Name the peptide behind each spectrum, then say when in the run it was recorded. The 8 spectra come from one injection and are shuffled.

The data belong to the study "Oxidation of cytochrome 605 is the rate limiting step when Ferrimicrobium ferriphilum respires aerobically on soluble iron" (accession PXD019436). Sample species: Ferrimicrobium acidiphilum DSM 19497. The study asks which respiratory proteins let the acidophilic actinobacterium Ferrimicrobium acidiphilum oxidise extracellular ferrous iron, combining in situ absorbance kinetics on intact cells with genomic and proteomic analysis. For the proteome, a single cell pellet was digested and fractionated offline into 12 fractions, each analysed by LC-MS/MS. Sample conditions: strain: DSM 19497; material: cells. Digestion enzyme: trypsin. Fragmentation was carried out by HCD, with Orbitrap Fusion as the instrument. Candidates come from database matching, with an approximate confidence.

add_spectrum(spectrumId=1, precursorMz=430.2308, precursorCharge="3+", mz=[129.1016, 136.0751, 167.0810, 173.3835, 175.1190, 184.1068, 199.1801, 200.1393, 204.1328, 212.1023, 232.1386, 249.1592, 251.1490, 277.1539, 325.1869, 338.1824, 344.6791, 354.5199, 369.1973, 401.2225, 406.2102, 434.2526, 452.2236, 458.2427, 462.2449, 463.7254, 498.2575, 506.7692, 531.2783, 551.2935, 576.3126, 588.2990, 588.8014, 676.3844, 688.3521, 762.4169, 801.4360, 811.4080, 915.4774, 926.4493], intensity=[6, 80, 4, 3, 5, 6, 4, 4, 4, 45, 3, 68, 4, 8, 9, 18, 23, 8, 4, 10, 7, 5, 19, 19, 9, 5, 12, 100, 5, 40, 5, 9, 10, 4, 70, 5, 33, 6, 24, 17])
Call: LYPNIHVNYR, probability 0.99
Fragment assignments:
immonium Y 136.0751
y1 175.1190
internal-PN-28 184.1068
internal-PN 212.1023
a2 249.1592
internal-IH 251.1490
b2 277.1539
internal-PNI 325.1869
y2 338.1824
y5(2+) 344.6791
y6(2+) 401.2225
y3 452.2236
y7(2+) 458.2427
internal-PNIH 462.2449
y8-17(2+) 498.2575
y8(2+) 506.7692
y4 551.2935
y9(2+) 588.2990
y9(2+)+i 588.8014
y5 688.3521
y6 801.4360
y7 915.4774
Elution time: 26.1 minutes

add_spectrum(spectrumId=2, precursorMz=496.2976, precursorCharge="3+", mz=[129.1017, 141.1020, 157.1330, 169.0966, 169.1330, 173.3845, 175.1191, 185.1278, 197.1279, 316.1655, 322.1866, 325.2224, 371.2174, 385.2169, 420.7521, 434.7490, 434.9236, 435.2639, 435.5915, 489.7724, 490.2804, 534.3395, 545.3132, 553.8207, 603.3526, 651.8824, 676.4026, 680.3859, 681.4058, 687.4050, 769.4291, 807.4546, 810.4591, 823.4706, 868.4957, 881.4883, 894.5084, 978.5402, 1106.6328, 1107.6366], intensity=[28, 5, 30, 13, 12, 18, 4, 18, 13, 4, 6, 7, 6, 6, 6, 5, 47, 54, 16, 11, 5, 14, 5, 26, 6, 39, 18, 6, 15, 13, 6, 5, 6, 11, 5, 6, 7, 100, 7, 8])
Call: IAPVKPAEFVIFR, probability 0.99
Fragment assignments:
internal-AP-28 141.1020
a2 157.1330
internal-AP 169.0966
internal-PV-28 169.1330
y1 175.1191
b2 185.1278
internal-PV 197.1279
y2 322.1866
internal-PVK 325.2224
y11(3+) 434.9236
y8(2+) 489.7724
y4 534.3395
y9-17(2+) 545.3132
y9(2+) 553.8207
y10(2+) 603.3526
y11(2+) 651.8824
y5 681.4058
y12(2+) 687.4050
y6 810.4591
y7 881.4883
y8 978.5402
y9 1106.6328
y9+i 1107.6366
Elution time: 38.3 minutes

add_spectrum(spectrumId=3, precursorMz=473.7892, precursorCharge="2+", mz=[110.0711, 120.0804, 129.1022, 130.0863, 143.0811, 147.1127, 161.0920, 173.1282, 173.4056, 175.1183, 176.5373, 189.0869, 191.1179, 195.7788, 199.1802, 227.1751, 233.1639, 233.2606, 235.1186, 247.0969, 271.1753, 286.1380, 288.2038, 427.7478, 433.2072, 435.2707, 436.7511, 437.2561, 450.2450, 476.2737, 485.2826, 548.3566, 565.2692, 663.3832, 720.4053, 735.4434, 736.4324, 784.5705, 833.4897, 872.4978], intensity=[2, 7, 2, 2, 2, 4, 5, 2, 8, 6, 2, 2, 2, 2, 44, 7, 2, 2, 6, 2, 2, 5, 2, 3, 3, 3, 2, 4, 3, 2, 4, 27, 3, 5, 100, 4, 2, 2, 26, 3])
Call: IIGN[+0.9840]LFIR, probability 0.99
Fragment assignments:
immonium F 120.0804
y1 175.1183
a2 199.1802
b2 227.1751
y2-17 271.1753
internal-IGN[+0.9840] 286.1380
y2 288.2038
internal-GN[+0.9840]LF 433.2072
y3 435.2707
y4 548.3566
y5 663.3832
y6 720.4053
y7 833.4897
Elution time: 38.3 minutes

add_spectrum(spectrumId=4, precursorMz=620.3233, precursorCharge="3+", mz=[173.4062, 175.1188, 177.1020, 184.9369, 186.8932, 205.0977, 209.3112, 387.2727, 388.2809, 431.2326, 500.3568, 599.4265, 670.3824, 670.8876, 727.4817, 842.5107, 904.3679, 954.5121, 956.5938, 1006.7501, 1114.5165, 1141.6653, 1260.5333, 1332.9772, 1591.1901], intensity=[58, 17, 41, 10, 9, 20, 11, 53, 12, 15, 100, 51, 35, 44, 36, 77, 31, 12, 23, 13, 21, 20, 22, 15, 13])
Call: GFEGEPTN[+0.9840]AIDQVILVR, probability 0.98
Fragment assignments:
y1 175.1188
a2 177.1020
b2 205.0977
y3 387.2727
y4 500.3568
y5 599.4265
y12(2+) 670.3824
y12(2+)+i 670.8876
y6 727.4817
y7 842.5107
b9 904.3679
y10 1141.6653
b12 1260.5333
Elution time: 39.8 minutes

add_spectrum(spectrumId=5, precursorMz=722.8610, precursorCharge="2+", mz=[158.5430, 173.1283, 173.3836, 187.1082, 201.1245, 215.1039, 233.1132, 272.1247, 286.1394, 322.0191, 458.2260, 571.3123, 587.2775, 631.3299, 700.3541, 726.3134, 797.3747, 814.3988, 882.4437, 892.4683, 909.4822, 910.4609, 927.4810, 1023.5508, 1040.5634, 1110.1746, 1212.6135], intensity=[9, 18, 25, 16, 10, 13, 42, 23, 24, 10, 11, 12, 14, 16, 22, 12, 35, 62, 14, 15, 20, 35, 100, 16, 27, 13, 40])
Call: IAGSELQ[+0.9840]NLLGDVD, probability 0.90 / IAGSELQN[+0.9840]LLGDVD, probability 0.05
The doubt is over which residue is modified.
Fragment assignments for the first candidate:
y2-18 215.1039
y2 233.1132
internal-GDV 272.1247
internal-LGD 286.1394
b5 458.2260
b6 571.3123
y6 631.3299
b7 700.3541
b8-17 797.3747
b8 814.3988
b9-18 909.4822
b9-17 910.4609
b9 927.4810
b10-17 1023.5508
b10 1040.5634
b12 1212.6135
Elution time: 45.2 minutes

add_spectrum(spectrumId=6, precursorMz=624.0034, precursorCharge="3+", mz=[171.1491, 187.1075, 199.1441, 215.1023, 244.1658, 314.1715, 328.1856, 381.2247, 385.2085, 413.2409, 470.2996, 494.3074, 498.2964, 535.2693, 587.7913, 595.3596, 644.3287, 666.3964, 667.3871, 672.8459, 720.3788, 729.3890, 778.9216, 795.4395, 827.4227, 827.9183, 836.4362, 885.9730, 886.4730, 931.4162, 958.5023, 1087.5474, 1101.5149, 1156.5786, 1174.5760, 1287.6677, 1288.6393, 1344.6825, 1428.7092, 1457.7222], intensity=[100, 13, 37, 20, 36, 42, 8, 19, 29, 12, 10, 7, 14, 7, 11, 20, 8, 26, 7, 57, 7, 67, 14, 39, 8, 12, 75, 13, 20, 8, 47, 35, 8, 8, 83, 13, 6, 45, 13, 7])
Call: VVDVLGLSQ[+0.9840]YEATLHPK, probability 0.99
Fragment assignments:
a2 171.1491
internal-VD-28 187.1075
b2 199.1441
internal-VD 215.1023
y2 244.1658
b3 314.1715
internal-DVL 328.1856
y3 381.2247
internal-DVLG 385.2085
b4 413.2409
y4 494.3074
y9-18(2+) 535.2693
y10(2+) 587.7913
y5 595.3596
y11(2+) 644.3287
y6 666.3964
y12(2+) 672.8459
y13-18(2+) 720.3788
y13(2+) 729.3890
y14(2+) 778.9216
y7 795.4395
y15-18(2+) 827.4227
y15-17(2+) 827.9183
y15(2+) 836.4362
y16(2+) 885.9730
y16(2+)+i 886.4730
y8 958.5023
y9 1087.5474
y10-18 1156.5786
y10 1174.5760
y11 1287.6677
y12 1344.6825
Elution time: 59.6 minutes

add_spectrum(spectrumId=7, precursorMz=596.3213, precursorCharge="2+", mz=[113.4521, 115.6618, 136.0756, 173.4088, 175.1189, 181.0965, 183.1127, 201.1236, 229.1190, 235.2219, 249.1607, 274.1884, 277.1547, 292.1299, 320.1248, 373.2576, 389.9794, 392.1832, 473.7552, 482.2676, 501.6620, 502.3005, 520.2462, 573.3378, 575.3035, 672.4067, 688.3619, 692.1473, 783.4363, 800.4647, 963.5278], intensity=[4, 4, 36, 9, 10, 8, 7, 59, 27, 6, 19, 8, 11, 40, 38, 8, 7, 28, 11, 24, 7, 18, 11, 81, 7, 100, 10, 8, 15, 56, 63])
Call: DIYQVAEVVR, probability 0.99
Fragment assignments:
immonium Y 136.0756
y1 175.1189
a2 201.1236
b2 229.1190
internal-IY-28 249.1607
y2 274.1884
internal-IY 277.1547
internal-YQ 292.1299
y3 373.2576
b3 392.1832
y8-17(2+) 473.7552
y8(2+) 482.2676
y4 502.3005
b4 520.2462
y5 573.3378
y6 672.4067
y7-17 783.4363
y7 800.4647
y8 963.5278
Elution time: 33.3 minutes

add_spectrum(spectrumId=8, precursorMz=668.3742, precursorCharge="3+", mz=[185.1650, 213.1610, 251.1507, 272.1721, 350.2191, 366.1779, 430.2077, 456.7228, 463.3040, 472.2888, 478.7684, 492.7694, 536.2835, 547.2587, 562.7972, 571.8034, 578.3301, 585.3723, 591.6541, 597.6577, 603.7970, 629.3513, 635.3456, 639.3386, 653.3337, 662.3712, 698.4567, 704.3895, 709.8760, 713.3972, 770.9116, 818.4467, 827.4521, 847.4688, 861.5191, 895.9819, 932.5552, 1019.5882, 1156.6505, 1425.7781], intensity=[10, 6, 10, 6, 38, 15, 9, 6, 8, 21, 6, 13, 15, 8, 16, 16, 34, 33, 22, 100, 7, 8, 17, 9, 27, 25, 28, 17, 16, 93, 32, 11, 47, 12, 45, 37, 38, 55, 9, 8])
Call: VLHLDPATHSAYLLSLPR, probability 0.99
Fragment assignments:
a2 185.1650
b2 213.1610
internal-LH 251.1507
y2 272.1721
b3 350.2191
internal-HLD 366.1779
b4 463.3040
y4 472.2888
b9(2+) 492.7694
b10(2+) 536.2835
b11-18(2+) 562.7972
b11(2+) 571.8034
b5 578.3301
y5 585.3723
y16(3+) 597.6577
y11(2+) 629.3513
b12(2+) 653.3337
precursor-18(3+) 662.3712
y6 698.4567
y13-18(2+) 704.3895
b13(2+) 709.8760
y13(2+) 713.3972
y14(2+) 770.9116
y15-18(2+) 818.4467
y15(2+) 827.4521
b8 847.4688
y7 861.5191
y16(2+) 895.9819
y8 932.5552
y9 1019.5882
y10 1156.6505
y13 1425.7781
Elution time: 35.5 minutes